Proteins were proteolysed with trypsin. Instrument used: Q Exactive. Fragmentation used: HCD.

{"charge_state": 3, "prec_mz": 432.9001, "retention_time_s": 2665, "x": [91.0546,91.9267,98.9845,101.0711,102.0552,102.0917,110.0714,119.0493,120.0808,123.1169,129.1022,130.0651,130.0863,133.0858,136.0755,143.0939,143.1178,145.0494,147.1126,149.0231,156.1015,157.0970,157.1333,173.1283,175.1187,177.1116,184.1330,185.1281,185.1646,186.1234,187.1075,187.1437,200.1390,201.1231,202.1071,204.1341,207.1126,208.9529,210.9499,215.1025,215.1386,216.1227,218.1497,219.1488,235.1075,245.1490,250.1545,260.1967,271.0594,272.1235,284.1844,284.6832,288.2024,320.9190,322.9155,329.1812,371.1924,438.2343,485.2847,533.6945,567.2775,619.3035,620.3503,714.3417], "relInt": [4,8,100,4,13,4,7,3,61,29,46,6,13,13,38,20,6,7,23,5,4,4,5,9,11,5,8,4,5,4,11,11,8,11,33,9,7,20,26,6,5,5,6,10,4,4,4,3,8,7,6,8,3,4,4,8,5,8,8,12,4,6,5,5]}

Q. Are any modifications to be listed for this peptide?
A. No, there is none to report.

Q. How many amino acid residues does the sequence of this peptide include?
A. Its length is 12 residues.

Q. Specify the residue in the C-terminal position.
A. Lysine (K).

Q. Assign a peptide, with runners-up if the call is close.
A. GVDVLVFESFGK (prob. 99%)

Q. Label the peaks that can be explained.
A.
- imm F, 120.0808
- a2, 129.1022
- y1, 147.1126
- y1-NH3, 130.0863
- imm E, 102.0552
- y2-NH3, 187.1075
- y2, 204.1341
- y4, 438.2343
- b3, 272.1235
- b4, 371.1924
- y6, 714.3417
- y5, 567.2775
- y2-H2O, 186.1234
- b2, 157.0970

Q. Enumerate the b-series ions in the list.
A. b2, b3 and b4.